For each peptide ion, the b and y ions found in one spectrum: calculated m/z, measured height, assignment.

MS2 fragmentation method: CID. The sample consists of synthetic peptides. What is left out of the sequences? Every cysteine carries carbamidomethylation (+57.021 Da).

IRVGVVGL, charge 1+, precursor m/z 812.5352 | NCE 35
```
> {270.192, 4} = b2
> {288.192, 1} = y3
> {369.261, 4} = b3
> {426.282, 3} = b4
> {444.282, 1} = y5
> {525.351, 5} = b5
> {543.350, 3} = y6
> {624.419, 8} = b6
> {681.441, 16} = b7
> {699.451, 100} = y7
```

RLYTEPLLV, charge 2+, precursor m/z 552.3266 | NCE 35
```
> {231.170, 4} = y2
> {437.245, 6} = b7^2
> {441.307, 9} = y4
> {493.787, 100} = b8^2
> {534.303, 3} = b4
> {663.346, 9} = b5
> {873.483, 18} = b7
> {986.567, 4} = b8
```

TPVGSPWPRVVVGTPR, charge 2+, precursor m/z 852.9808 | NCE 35
```
> {272.172, 6} = y2
> {298.176, 2} = b3
> {355.198, 4} = b4
> {430.241, 8} = y4
> {442.230, 6} = b5
> {489.761, 6} = b9^2
> {490.804, 4} = y9^2
> {529.309, 9} = y5
> {539.282, 8} = b6
> {583.843, 4} = y10^2
> {588.830, 6} = b11^2
> {628.378, 9} = y6
> {632.370, 21} = y11^2
> {638.364, 8} = b12^2
> {666.875, 13} = b13^2
> {675.886, 8} = y12^2
> {704.396, 11} = y13^2
> {717.399, 6} = b14^2
> {725.362, 8} = b7
> {727.446, 19} = y7
> {753.931, 15} = y14^2
> {765.925, 8} = b15^2
> {802.457, 17} = y15^2
> {822.414, 100} = b8
> {883.547, 4} = y8
> {978.516, 9} = b9
> {980.600, 8} = y9
> {1077.584, 17} = b10
> {1166.679, 2} = y10
> {1176.652, 11} = b11
> {1263.732, 8} = y11
> {1275.721, 15} = b12
> {1332.742, 8} = b13
> {1350.764, 4} = y12
> {1433.790, 19} = b14
> {1530.843, 8} = b15
```

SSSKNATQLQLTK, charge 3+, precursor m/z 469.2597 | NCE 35
```
> {147.113, 9} = y1
> {175.071, 15} = b2
> {248.160, 9} = y2
> {301.697, 9} = y5^2
> {338.667, 24} = b7^2
> {361.245, 12} = y3
> {365.727, 12} = y6^2
> {390.198, 3} = b4
> {402.696, 18} = b8^2
> {416.250, 9} = y7^2
> {451.769, 36} = y8^2
> {459.238, 15} = b9^2
> {489.303, 27} = y4
> {523.267, 12} = b10^2
> {572.838, 6} = y10^2
> {575.278, 12} = b6
> {579.809, 12} = b11^2
> {602.387, 58} = y5
> {616.354, 100} = y11^2
> {630.333, 21} = b12^2
> {659.870, 9} = y12^2
> {676.326, 9} = b7
> {730.446, 45} = y6
> {804.385, 6} = b8
```

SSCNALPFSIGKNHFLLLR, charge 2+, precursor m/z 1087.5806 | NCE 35
```
> {401.287, 2} = y3
> {514.371, 3} = y4
> {520.182, 6} = b5
> {605.875, 1} = y10^2
> {633.266, 4} = b6
> {649.391, 2} = y11^2
> {661.440, 5} = y5
> {771.451, 33} = y13^2
> {798.498, 10} = y6
> {827.993, 6} = y14^2
> {863.512, 5} = y15^2
> {877.387, 2} = b8
> {912.541, 14} = y7
> {920.533, 2} = y16^2
> {943.983, 1} = b17^2
> {964.419, 2} = b9
> {1000.549, 7} = y17^2
> {1040.636, 5} = y8
> {1044.065, 3} = y18^2
> {1077.503, 2} = b10
> {1097.658, 28} = y9
> {1210.742, 9} = y10
> {1262.620, 1} = b12
> {1297.774, 13} = y11
> {1376.663, 2} = b13
> {1444.842, 4} = y12
> {1513.722, 2} = b14
> {1541.895, 100} = y13
> {1654.979, 6} = y14
> {1660.790, 2} = b15
> {1773.874, 2} = b16
> {1886.958, 2} = b17
```